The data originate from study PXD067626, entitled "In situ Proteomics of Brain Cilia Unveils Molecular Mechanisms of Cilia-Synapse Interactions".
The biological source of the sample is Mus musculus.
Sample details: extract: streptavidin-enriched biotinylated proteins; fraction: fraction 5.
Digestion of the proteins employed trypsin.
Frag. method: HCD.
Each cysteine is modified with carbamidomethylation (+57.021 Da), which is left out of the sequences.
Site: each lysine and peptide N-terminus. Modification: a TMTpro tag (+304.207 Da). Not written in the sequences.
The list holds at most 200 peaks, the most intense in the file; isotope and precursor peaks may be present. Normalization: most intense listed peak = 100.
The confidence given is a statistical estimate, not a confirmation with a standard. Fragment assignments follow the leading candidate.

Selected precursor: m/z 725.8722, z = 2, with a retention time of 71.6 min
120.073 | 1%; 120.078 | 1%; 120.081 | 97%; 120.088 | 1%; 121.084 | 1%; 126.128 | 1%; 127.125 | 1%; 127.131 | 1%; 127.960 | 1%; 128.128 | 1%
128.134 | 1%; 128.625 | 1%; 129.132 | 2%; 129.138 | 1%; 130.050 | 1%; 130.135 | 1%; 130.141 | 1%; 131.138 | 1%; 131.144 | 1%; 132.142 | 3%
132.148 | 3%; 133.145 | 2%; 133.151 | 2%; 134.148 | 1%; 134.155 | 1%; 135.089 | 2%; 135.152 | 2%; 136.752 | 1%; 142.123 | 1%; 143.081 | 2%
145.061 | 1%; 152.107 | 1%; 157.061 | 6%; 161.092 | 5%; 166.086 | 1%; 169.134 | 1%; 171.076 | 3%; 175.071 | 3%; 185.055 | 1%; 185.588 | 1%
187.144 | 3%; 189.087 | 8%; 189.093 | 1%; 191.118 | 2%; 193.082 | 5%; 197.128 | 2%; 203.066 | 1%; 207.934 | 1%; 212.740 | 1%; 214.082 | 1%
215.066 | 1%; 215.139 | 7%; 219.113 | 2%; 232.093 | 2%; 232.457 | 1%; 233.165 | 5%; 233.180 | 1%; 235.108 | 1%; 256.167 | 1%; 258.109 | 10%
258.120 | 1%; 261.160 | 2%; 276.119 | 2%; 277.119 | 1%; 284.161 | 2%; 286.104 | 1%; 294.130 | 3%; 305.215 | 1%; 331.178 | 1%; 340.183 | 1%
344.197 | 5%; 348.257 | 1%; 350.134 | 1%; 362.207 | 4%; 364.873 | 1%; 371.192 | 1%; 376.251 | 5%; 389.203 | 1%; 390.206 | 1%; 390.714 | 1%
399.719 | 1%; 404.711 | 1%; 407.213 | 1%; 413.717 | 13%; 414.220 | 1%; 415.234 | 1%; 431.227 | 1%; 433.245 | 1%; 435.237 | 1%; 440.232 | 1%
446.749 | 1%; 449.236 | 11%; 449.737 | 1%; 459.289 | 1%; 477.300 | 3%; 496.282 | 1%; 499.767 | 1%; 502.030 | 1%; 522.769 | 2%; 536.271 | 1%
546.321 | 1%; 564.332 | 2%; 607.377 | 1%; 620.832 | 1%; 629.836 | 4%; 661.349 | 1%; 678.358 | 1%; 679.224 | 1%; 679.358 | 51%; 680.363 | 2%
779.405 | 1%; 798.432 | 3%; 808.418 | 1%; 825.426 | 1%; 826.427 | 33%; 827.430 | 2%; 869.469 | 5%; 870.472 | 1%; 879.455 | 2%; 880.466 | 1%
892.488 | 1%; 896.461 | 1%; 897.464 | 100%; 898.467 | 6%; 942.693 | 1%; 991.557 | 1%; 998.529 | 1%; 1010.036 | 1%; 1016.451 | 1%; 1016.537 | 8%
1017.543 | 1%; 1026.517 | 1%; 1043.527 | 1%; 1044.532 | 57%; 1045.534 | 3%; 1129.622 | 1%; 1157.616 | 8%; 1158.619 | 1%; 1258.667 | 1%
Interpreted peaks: 120.081 immonium F; 121.084 immonium F isotope; 126.128 tag reporter; 127.125 tag reporter; 127.131 tag reporter; 128.128 tag reporter; 128.134 tag reporter; 129.132 tag reporter; 129.138 tag reporter; 130.135 tag reporter; 130.141 tag reporter; 131.138 tag reporter; 131.144 tag reporter; 132.142 tag reporter; 132.148 tag reporter; 133.145 tag reporter; 133.151 tag reporter; 134.148 tag reporter; 134.155 tag reporter; 135.152 tag reporter; 161.092 internal TS-28; 171.076 internal TS-18; 175.071 y2-18; 185.055 internal SD-18; 187.144 internal IT-28; 189.087 internal TS; 191.118 internal FA-28; 193.082 y2; 197.128 internal IT-18; 203.066 internal SD; 215.139 internal IT; 219.113 internal FA; 233.165 internal FI-28; 261.160 internal FI; 276.119 y3-18; 294.130 y3; 305.215 intact tag; 344.197 internal FIT-18; 348.257 a1; 350.134 internal SDF; 362.207 internal FIT; 376.251 b1; 389.203 y4-18; 407.213 y4; 433.245 internal AFIT; 449.236 internal FITS; 459.289 b2-18; 477.300 b2; 536.271 y5-18; 546.321 b3-18; 564.332 b3; 661.349 b4-18; 679.358 b4; 680.363 b4 isotope; 798.432 a5; 808.418 b5-18; 826.427 b5; 827.430 b5 isotope; 869.469 a6; 870.472 a6 isotope; 879.455 b6-18; 880.466 b6-18 isotope; 897.464 b6; 898.467 b6 isotope; 1016.537 a7; 1017.543 a7 isotope; 1026.517 b7-18; 1044.532 b7; 1045.534 b7 isotope; 1129.622 a8; 1157.616 b8; 1158.619 b8 isotope; 1258.667 b9
Top hit: ATSDFAFITSS (prob. 99%)
Mods: only the fixed ones; Theoretical neutral mass: 1449.7312 Da; Intensity explained: 88%; Bond coverage: 9 of 10; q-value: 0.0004; Protein match: DmX-like protein 2 (Dmxl2, Q8BPN8); Position in protein: 2850-2860; Protein's organism: Mus musculus; Measured neutral mass: 1449.730 Da; Residues whose order the peaks leave open: none